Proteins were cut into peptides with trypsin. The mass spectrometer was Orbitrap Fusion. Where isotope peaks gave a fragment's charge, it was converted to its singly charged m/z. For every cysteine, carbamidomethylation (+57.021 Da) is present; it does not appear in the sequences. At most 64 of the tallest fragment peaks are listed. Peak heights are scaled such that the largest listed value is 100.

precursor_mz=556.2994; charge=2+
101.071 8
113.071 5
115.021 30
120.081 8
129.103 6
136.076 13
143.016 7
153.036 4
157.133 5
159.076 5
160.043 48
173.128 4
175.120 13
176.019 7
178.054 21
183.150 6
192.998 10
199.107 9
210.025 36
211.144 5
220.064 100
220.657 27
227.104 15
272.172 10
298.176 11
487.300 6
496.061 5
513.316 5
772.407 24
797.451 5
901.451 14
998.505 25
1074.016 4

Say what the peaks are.
mz,ion
175.120,y1+
272.172,y2+
513.316,y4+
772.407,y6+
901.451,y7+
998.505,y8+
211.144,b2+
183.150,a2+
101.071,imm(Q)

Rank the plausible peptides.
* IPEMQQLPR (near certain)